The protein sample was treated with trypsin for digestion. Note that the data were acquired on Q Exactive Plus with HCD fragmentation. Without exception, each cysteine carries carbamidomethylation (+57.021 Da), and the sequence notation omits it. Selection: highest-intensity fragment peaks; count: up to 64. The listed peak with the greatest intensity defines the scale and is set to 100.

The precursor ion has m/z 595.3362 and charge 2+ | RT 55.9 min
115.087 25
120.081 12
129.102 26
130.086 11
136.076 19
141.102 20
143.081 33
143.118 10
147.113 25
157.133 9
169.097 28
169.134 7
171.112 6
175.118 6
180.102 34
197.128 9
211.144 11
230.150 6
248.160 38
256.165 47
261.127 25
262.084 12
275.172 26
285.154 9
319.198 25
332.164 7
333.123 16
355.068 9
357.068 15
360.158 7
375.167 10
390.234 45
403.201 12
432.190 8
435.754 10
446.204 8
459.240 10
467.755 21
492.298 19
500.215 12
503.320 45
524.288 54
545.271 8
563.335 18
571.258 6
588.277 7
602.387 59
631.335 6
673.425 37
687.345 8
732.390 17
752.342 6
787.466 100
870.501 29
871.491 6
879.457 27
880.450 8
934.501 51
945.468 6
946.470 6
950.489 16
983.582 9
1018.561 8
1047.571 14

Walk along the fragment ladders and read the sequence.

The precursor m/z of 595.3362 at charge 2+ translates to a neutral mass of 1188.658 Da.

y-ion ladder, read starting at the C-terminus, from H2O plus a proton (19.018):
y1 147.113: +128.095 = K
y2 248.160: +101.047 = T
y3 319.198: +71.038 = A
y4 390.234: +71.036 = A
y5 503.320: +113.086 = L/I
y6 602.387: +99.067 = V
y7 673.425: +71.038 = A
y8 787.466: +114.041 = N
y9 934.501: +147.035 = M(+15.99)
Delta mass, final y ion to intact peptide (MH+): 255.16 = tentatively R + V, order unknown

Starting from a proton (1.007), the b series reads from the N-terminus:
b2 143.081: +142.074 = tentatively A + A
b3 256.165: +113.084 = L/I
b4 403.201: +147.036 = M(+15.99)
b6 588.277: +185.076 = tentatively A + N, or G + Q, order unknown
b7 687.345: +99.068 = V

So far the sequence reads [142.074]LM(ox)NAVLAATK, with masses in place of the unread parts. Read L as L or I.

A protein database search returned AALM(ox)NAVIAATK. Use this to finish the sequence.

AA weighs 142.074, for the gap of 142.074.
Calculated mass 1188.654 Da; observed 1188.658 Da.

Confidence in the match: confident
Peak identities:
787.466	y(8)
602.387	y(6)
934.501	y(9)
256.165	b(3)
503.320	y(5)
390.234	y(4)
248.160	y(2)
673.425	y(7)
143.081	b(2)
870.501	y(9)-CH4SO
129.102	y(1)-H2O
147.113	y(1)
115.087	a(2)
319.198	y(3)
261.127	int LM(ox)
467.755	y(9) 2+
563.335	prec-CH4SO 2+
333.123	int M(ox)NA
403.201	b(4)
500.215	b(5)-NH3
262.084	int M(ox)N
130.086	y(1)-NH3
143.118	int AV-CO
435.754	y(9)-CH4SO 2+
375.167	int LM(ox)N
459.240	y(9)-NH3 2+
285.154	int NAV
983.582	y(10)-CH4SO
432.190	int M(ox)NAV
446.204	int ALM(ox)N
687.345	b(7)
332.164	int ALM(ox)
588.277	b(6)
571.258	b(6)-NH3
171.112	int AV
230.150	y(2)-H2O